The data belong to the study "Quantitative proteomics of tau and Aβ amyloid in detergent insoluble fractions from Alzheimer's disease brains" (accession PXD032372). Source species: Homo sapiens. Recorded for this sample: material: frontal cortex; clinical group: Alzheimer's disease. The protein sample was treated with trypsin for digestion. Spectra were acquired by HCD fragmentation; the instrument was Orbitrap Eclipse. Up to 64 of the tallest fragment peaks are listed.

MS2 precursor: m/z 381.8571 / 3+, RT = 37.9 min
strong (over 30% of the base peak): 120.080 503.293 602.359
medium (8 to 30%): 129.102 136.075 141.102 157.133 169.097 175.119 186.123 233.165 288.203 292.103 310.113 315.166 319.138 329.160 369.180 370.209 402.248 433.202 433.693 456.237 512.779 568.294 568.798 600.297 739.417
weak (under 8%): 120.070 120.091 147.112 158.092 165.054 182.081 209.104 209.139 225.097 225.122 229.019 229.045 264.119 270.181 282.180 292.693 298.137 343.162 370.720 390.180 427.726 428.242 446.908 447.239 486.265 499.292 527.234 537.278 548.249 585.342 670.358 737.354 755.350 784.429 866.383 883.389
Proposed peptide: FIQEVHAHY
Match confidence: almost certain
PTMs: none
Monoisotopic mass: 1142.5509 Da
Precursor mass error: -1.2 ppm
Matched intensity: 31%
Bond coverage: 6 of 8
Protein: Tyrosine-protein phosphatase non-receptor type 23 (PTPN23, Q9H3S7)
Measured neutral mass: 1142.549 Da
Stretches of unproven order: F1-I2, E4-V5
Annotated peaks:
| m/z | ion |
|---|---|
| 182.08 | y1+ |
| 319.14 | y2+ |
| 390.18 | y3+ |
| 527.23 | y4+ |
| 264.12 | y4++ |
| 755.35 | y6+ |
| 883.39 | y7+ |
| 866.38 | y7-NH3+ |
| 433.20 | y7-H2O++ |
| 433.69 | y7-NH3++ |
| 600.30 | b5-NH3+ |
| 737.35 | b6-NH3+ |
| 369.18 | b6-NH3++ |
| 233.17 | a2+ |
| 120.08 | imm. F |
| 136.08 | imm. Y |